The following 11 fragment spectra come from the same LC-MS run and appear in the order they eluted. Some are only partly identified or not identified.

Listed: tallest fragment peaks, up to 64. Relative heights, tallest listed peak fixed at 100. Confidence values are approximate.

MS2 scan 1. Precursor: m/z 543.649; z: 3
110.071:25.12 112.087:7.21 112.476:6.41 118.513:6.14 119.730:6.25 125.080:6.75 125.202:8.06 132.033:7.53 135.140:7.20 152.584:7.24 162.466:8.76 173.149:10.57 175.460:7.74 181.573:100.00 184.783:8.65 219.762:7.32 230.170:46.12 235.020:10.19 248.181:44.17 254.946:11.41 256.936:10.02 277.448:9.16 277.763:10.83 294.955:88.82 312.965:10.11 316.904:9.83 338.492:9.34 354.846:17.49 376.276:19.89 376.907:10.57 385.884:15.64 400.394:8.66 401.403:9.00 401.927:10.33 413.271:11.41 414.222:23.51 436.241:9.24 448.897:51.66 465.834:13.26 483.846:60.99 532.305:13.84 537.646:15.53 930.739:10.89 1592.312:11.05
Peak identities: -
Interpretation: not identified

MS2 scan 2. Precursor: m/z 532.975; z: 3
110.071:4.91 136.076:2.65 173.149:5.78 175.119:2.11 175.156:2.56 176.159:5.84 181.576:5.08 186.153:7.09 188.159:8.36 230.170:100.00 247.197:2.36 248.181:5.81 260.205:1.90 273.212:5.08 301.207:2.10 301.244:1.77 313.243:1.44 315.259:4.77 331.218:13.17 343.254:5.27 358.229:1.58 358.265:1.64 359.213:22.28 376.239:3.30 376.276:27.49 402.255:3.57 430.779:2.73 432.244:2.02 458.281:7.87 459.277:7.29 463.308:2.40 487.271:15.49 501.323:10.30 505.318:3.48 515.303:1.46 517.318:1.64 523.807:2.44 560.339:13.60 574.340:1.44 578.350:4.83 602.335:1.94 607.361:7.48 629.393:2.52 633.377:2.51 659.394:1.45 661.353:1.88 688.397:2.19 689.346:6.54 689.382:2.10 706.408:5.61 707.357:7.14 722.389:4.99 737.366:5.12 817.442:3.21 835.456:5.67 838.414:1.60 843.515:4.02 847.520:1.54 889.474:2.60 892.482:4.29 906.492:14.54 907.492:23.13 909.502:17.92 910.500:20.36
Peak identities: 376.276 (y1), 430.779 (y5^2), 301.207 (b1), 402.255 (b2), 737.366 (b5), 838.414 (b6), 358.265 (y1-H2O), 629.393 (y3-NH3), 273.212 (a1), 136.076 (Y immonium), 230.170 (intact tag)
Interpretation: [+229.1629]-ATYGDTINRK[+229.1629] (75%)

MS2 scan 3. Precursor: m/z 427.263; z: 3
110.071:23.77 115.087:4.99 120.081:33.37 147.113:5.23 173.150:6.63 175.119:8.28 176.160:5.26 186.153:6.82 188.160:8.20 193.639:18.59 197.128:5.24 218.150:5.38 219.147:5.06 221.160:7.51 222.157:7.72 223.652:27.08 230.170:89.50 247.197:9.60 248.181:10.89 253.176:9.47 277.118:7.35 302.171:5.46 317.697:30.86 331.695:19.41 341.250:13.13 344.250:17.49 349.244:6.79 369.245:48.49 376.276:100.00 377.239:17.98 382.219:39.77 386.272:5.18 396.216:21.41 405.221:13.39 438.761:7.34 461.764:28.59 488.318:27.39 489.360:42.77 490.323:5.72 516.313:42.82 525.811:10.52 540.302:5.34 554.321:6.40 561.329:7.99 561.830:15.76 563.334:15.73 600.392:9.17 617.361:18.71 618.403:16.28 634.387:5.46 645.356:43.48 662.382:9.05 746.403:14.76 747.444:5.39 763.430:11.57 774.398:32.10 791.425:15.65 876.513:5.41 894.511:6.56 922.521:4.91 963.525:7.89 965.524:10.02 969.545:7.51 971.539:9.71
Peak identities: -
Interpretation: unidentified

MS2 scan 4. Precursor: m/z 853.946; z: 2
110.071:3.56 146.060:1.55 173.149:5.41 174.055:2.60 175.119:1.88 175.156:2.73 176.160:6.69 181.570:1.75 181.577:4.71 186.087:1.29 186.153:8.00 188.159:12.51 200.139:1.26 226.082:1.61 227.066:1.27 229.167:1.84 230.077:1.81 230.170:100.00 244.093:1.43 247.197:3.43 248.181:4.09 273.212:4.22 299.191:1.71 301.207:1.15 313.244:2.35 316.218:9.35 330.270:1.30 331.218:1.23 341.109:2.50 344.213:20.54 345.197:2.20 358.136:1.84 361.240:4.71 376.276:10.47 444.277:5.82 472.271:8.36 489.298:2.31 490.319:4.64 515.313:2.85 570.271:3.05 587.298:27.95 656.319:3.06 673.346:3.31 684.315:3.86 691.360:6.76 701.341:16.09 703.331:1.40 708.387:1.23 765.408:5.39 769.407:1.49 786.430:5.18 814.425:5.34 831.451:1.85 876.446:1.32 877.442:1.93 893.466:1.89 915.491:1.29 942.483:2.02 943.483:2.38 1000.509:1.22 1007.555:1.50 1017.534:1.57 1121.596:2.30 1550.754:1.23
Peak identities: -
Interpretation: not identified

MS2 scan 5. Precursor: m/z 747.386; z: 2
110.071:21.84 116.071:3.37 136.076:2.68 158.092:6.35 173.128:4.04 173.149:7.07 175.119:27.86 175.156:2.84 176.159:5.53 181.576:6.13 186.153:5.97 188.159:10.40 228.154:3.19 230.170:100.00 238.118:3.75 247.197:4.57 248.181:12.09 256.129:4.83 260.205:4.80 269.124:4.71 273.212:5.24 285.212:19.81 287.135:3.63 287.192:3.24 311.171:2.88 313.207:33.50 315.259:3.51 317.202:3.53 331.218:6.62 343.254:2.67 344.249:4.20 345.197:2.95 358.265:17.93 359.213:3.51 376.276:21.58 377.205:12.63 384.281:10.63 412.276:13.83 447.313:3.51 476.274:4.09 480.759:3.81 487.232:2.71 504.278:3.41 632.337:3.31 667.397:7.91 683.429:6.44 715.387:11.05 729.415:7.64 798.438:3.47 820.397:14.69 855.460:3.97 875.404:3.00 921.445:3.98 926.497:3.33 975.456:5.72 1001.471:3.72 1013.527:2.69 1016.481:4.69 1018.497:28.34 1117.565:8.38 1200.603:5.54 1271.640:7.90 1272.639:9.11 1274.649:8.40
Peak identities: 175.119 (y1), 504.278 (y4), 632.337 (y6), 820.397 (y8), 921.445 (y9), 1018.497 (y10), 1117.565 (y11), 377.205 (b1), 476.274 (b2), 158.092 (y1-NH3), 287.135 (y2-NH3), 1001.471 (y10-NH3), 412.276 (b2-CH4SO), 667.397 (b5-CH4SO), 798.438 (b6-CH4SO), 855.460 (b7-CH4SO), 926.497 (b8-CH4SO), 1013.527 (b9-CH4SO), 715.387 (precursor-CH4SO^2), 238.118 (int PTG-H2O), 256.129 (int PTG), 230.170 (intact tag)
Interpretation: [+229.1629]-M[+15.9949]VPTGMGASLER (99%)

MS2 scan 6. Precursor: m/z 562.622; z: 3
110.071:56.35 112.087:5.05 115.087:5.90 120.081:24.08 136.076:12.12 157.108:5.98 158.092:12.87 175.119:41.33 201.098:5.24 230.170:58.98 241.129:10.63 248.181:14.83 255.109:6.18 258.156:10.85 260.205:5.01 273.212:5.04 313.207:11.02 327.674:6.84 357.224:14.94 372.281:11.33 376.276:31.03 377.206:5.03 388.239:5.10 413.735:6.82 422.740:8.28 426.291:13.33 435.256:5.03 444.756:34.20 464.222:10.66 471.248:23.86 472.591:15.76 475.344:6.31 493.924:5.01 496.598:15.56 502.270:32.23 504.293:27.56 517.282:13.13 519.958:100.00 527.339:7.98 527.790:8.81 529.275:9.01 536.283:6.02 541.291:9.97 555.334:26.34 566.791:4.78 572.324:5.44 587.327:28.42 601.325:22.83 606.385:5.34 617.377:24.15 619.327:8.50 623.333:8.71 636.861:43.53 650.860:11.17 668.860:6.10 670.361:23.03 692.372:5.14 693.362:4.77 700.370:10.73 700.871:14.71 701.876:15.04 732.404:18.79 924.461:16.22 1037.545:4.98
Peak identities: 175.119 (y1), 377.206 (b1), 619.327 (b3), 157.108 (y1-H2O), 158.092 (y1-NH3), 258.156 (y2-CH4SO), 357.224 (y3-CH4SO), 504.293 (y4-CH4SO), 617.377 (y5-CH4SO), 732.404 (y6-CH4SO), 426.291 (b2-CH4SO), 555.334 (b3-CH4SO), 601.325 (b3-H2O), 670.361 (b4-CH4SO), 541.291 (precursor-CH4SO^3), 112.087 (R-NH3 immonium), 120.081 (F immonium), 230.170 (intact tag)
Interpretation: [+229.1629]-M[+15.9949]LEDRDLFVM[+15.9949]R (90%)

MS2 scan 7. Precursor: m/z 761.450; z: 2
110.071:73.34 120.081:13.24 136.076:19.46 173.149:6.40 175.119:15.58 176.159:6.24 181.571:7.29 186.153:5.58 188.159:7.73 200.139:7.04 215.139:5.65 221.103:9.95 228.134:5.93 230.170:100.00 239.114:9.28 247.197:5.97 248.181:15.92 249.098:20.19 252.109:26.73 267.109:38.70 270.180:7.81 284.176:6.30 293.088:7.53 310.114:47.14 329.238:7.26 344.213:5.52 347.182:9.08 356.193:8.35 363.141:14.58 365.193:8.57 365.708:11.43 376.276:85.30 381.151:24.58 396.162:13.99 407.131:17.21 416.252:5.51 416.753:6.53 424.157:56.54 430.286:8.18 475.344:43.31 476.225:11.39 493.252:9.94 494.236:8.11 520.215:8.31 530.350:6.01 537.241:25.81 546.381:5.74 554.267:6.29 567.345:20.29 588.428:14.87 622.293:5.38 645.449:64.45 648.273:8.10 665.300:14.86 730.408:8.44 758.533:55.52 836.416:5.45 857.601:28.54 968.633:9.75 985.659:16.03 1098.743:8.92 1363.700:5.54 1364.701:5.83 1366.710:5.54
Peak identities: -
Interpretation: no confident match

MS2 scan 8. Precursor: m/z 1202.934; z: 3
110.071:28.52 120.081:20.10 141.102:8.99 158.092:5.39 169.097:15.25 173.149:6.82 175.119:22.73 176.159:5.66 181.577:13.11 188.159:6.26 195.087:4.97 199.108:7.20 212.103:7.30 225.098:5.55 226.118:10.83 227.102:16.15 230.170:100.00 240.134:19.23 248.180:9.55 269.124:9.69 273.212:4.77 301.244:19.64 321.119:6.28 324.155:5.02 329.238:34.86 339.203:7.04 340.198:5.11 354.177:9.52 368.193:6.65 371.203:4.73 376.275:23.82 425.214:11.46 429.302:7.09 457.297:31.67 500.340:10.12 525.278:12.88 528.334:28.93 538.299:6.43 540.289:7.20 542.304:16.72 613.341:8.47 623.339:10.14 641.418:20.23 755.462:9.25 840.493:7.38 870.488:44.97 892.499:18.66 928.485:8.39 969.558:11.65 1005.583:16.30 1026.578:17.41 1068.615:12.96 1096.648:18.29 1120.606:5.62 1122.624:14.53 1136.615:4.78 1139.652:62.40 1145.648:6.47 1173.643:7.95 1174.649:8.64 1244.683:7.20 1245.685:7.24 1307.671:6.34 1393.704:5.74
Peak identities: 175.119 (y1), 542.304 (y5), 613.341 (y6), 329.238 (b1), 457.297 (b2), 528.334 (b3), 641.418 (b4), 755.462 (b5), 870.488 (b6), 969.558 (b7), 1026.578 (b8), 1173.643 (b9), 1244.683 (b10), 158.092 (y1-NH3), 371.203 (y3-NH3), 525.278 (y5-NH3), 892.499 (y9-CH4SO), 1005.583 (y10-CH4SO), 1120.606 (y11-CH4SO), 1393.704 (y14-CH4SO), 301.244 (a1), 429.302 (a2), 500.340 (a3), 1145.648 (a9), 141.102 (int AP-CO), 169.097 (int AP), 195.087 (int GH), 199.108 (int PE-CO), 225.098 (int HS), 226.118 (int APG), 227.102 (int PE), 240.134 (int PAA), 269.124 (int PGN), 324.155 (int PEP), 339.203 (int PAAV), 368.193 (int PGNV), 110.071 (H immonium), 120.081 (F immonium), 230.170 (intact tag), 1174.649 (b9+i), 1245.685 (b10+i)
Interpretation: [+229.1629]-VQALNDVGFAPEPAAVM[+15.9949]GHSGEDLPM[+15.9949]VAPGNVR (90%)

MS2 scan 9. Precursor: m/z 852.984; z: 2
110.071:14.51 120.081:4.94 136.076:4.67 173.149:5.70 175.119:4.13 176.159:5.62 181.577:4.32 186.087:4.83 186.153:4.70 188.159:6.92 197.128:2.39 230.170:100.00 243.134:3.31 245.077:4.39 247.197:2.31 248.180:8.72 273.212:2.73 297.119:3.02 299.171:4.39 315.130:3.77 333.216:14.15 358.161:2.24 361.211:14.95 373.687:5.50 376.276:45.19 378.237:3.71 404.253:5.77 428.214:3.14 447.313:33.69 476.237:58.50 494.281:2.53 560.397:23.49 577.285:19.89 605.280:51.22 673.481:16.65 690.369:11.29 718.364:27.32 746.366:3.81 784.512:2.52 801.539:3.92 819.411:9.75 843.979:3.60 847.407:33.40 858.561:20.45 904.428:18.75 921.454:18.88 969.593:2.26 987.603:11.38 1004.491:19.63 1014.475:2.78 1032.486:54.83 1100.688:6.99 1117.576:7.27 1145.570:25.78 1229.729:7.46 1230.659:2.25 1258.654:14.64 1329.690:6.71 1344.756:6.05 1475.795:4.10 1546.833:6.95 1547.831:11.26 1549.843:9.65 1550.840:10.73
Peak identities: 376.276 (y1), 447.313 (y2), 560.397 (y3), 673.481 (y4), 801.539 (y5), 858.561 (y6), 987.603 (y7), 1100.688 (y8), 1229.729 (y9), 1344.756 (y10), 361.211 (b1), 476.237 (b2), 605.280 (b3), 718.364 (b4), 847.407 (b5), 904.428 (b6), 1032.486 (b7), 1145.570 (b8), 1258.654 (b9), 1329.690 (b10), 784.512 (y5-NH3), 969.593 (y7-H2O), 1014.475 (b7-H2O), 333.216 (a1), 577.285 (a3), 690.369 (a4), 819.411 (a5), 1004.491 (a7), 1117.576 (a8), 1230.659 (a9), 843.979 (precursor-H2O^2), 186.087 (int GQ), 243.134 (int EL), 245.077 (int DE), 297.119 (int EGQ-H2O), 299.171 (int GQL), 315.130 (int EGQ), 358.161 (int DEL), 428.214 (int LEGQ), 230.170 (intact tag)
Interpretation: [+229.1629]-MDELEGQLLAK[+229.1629] (99%)

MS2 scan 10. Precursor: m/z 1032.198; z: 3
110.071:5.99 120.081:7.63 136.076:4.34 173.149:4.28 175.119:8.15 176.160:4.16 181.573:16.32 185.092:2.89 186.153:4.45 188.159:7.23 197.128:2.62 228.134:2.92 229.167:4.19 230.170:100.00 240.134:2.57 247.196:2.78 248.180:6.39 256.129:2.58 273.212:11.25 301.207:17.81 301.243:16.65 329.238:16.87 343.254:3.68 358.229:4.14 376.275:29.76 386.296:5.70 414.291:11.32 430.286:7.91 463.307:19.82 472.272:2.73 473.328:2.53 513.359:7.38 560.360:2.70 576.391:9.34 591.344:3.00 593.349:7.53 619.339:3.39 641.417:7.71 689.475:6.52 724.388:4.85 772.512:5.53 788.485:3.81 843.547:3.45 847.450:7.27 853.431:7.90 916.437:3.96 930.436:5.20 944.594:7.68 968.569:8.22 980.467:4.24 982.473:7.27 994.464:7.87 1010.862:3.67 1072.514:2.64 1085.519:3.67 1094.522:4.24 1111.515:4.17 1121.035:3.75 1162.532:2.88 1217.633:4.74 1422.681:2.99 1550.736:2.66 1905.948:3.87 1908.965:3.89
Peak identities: 376.275 (y1), 463.307 (y2), 576.391 (y3), 689.475 (y4), 329.238 (b1), 430.286 (b2), 593.349 (b3), 724.388 (b4), 853.431 (b5), 982.473 (b6), 1111.515 (b7), 930.436 (b13^2), 994.464 (b14^2), 1094.522 (b16^2), 772.512 (y5-CH4SO), 843.547 (y6-CH4SO), 944.594 (y7-CH4SO), 1085.519 (b16-H2O^2), 1121.035 (b17-H2O^2), 301.243 (a1), 1010.862 (precursor-CH4SO^3), 120.081 (F immonium), 136.076 (Y immonium), 230.170 (intact tag)
Interpretation: [+229.1629]-VTYMEEERNFTTEQVTAM[+15.9949]LLSK[+229.1629] (99%)
Likely also present: [+229.1629]-AIVQFLEINQSEEASR/2 at m/z 1032.05, with 175.119 (y1), 414.291 (b2), 513.359 (b3), 641.417 (b4), 788.485 (b5), 1162.532 (y10), 1422.681 (y12), 1550.736 (y13)

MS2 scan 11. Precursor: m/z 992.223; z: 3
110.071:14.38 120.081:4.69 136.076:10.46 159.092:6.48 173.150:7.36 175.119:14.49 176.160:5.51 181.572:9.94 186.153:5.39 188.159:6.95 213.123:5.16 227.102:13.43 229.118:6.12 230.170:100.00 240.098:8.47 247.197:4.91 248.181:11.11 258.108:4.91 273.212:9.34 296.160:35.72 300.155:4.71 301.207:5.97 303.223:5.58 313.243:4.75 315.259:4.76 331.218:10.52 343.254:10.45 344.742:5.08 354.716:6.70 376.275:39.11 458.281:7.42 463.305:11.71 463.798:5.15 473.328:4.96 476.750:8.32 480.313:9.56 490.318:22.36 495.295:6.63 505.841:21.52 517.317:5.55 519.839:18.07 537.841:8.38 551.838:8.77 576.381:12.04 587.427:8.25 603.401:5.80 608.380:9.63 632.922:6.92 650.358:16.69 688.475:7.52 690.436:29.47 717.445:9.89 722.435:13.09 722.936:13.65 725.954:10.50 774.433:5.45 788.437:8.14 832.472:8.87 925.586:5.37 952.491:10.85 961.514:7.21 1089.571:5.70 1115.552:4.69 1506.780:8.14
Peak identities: -
Interpretation: no reliable match
Seems to contain ions of: [+229.1629]-K[+229.1629]TPM[+15.9949]GIILDALEQQEDNINK[+229.1629]/3 at m/z 991.89, with 376.275 (y1), 490.318 (y2), 603.401 (y3), 688.475 (b2), 717.445 (y4), 832.472 (y5), 961.514 (y6), 1089.571 (y7)

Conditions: The material is from Mus musculus. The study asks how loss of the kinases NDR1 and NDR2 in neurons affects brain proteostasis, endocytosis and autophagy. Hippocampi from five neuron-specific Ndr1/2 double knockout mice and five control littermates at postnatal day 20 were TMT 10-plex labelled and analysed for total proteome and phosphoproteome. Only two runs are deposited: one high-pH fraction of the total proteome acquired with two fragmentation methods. The protease here was trypsin. Recorded with HCD fragmentation (instrument: Orbitrap Eclipse).